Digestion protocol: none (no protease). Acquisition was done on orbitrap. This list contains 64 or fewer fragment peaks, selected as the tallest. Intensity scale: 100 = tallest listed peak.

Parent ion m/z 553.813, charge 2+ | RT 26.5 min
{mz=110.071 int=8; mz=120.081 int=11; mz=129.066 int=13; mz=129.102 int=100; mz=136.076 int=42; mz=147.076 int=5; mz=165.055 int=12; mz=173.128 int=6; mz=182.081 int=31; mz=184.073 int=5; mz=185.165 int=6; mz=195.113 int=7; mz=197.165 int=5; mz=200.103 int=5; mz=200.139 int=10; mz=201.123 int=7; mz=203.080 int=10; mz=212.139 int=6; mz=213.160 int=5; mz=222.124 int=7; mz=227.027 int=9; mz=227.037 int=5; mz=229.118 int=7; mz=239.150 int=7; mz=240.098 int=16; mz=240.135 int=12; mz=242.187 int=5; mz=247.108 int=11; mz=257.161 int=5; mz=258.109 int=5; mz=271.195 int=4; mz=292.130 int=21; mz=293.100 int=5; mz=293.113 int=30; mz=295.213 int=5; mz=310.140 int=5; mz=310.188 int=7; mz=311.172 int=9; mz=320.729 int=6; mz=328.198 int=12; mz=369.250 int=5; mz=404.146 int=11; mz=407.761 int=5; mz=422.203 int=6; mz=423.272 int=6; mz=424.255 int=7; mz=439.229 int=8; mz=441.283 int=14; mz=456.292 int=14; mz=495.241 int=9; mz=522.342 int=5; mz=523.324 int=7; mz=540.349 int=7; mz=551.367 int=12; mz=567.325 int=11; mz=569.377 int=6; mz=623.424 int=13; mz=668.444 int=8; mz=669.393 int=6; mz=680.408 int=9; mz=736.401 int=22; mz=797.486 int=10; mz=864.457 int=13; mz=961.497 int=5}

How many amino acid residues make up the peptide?
9 residues in total.

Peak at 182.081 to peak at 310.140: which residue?
Subtraction gives 128.059, which matches the residue mass of glutamine (Q) (128.059).

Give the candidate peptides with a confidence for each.
KQAKLVEQY
Confidence: near certain

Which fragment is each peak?
m/z 182.081: y1 +Y
m/z 310.140: y2 +Q
m/z 257.161: b2 +KQ
m/z 328.198: b3 +A
m/z 456.292: b4 +K
m/z 569.377: b5 +L
m/z 668.444: b6 +V
m/z 797.486: b7 +E
m/z 292.130: y2-18
m/z 293.113: y2-17
m/z 961.497: y8-17
m/z 239.150: b2-18
m/z 240.135: b2-17
m/z 310.188: b3-18
m/z 311.172: b3-17
m/z 551.367: b5-18
m/z 441.283: internal QAKL
m/z 136.076: imm(Y)